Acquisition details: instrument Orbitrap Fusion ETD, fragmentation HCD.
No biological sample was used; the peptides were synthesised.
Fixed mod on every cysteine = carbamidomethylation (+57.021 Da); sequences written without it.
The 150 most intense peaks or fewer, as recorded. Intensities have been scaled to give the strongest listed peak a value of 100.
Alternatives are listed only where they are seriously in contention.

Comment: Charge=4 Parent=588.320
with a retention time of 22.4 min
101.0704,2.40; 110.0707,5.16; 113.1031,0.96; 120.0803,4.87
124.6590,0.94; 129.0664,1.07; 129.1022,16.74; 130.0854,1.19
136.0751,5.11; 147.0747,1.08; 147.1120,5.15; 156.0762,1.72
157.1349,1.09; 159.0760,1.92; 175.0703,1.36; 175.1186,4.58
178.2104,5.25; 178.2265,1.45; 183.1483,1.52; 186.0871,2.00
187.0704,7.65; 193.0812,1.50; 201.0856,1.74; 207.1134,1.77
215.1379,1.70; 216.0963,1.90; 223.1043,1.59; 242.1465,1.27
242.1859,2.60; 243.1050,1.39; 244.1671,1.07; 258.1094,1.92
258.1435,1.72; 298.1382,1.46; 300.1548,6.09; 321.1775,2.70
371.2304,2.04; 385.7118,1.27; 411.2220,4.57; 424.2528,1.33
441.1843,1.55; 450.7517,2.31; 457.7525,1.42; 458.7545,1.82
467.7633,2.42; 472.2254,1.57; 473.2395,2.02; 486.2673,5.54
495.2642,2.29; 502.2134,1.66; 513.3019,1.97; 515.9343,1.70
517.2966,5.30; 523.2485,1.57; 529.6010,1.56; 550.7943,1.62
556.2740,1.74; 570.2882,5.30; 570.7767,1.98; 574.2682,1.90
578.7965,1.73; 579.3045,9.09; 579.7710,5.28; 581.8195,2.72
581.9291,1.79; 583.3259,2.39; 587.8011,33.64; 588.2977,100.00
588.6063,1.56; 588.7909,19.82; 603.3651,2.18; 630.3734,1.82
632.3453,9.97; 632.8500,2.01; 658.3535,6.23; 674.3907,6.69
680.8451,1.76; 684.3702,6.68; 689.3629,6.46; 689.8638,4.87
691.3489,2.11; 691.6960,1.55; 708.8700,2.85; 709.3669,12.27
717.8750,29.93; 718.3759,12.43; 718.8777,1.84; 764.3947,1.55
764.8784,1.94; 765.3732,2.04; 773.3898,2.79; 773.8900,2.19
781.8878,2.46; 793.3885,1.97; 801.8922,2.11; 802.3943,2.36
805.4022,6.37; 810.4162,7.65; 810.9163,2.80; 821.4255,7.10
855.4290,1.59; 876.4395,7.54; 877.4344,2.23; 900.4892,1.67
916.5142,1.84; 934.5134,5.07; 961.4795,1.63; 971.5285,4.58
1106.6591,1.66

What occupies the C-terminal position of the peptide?
Arginine (R).

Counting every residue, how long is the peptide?
22 residues long.

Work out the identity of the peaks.
imm(Q) at 101.0704, imm(H) at 110.0707, y1 at 175.1186, b2 at 242.1859, internal GQG at 243.1050, y7^2 at 411.2220, b9^2 at 458.7545, y8^2 at 467.7633, y9^2 at 517.2966, y10^2 at 581.8195, y5 at 583.3259, b6 at 630.3734, y11^2 at 632.3453, y11^2 isotope at 632.8500, y12-17^2 at 680.8451, y6 at 684.3702, y12^2 at 689.3629, y12^2 isotope at 689.8638, b14^2 at 708.8700, y13-17^2 at 709.3669, y13^2 at 717.8750, y13^2 isotope at 718.3759, y13^2 2nd isotope at 718.8777, y14-17^2 at 773.3898, y14-17^2 isotope at 773.8900, y15-17^2 at 801.8922, y15-17^2 isotope at 802.3943, y15^2 at 810.4162, y15^2 isotope at 810.9163, y7 at 821.4255, b9 at 916.5142, y8 at 934.5134

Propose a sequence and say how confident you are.
  LKTLSSTGQGNTEVIHTGTLHR: 0.99

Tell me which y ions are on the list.
y1, y5, y6, y7, y8, y9, y10, y11, y12, y13 and y15.